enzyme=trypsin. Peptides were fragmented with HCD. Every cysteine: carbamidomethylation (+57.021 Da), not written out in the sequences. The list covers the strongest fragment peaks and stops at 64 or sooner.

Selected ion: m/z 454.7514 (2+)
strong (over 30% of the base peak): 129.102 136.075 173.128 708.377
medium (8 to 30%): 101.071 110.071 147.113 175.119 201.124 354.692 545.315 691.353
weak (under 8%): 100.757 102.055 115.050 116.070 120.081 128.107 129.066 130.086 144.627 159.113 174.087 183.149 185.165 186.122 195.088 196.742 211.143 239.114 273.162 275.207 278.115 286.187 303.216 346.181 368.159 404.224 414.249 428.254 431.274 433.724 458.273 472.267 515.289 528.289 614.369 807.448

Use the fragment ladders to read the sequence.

In neutral form, the 2+ precursor at m/z 454.7514 has a mass of 907.488 Da.

y ladder (C-terminus first), start = water + proton (19.018):
y1 175.119: +156.101 = R
y2 303.216: +128.097 = K
y3 431.274: +128.058 = Q
y4 545.315: +114.041 = N
y5 708.377: +163.062 = Y
y6 807.448: +99.071 = V
Taking the last y ion from MH+ leaves 101.05 = T

The matching peptide is TVYNQKR; 907.488 Da is its calculated mass.

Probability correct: 0.99
Peak annotations: 101.071 (Imm-Q); 136.075 (Imm-Y); 173.128 (a2); 175.119 (y1); 201.124 (b2); 273.162 (y4²⁺); 278.115 (internal YN); 286.187 (y2-NH3); 303.216 (y2); 346.181 (b3-H2O); 354.692 (y5²⁺); 404.224 (y6²⁺); 414.249 (y3-NH3); 431.274 (y3); 528.289 (y4-NH3); 545.315 (y4); 691.353 (y5-NH3); 708.377 (y5); 807.448 (y6)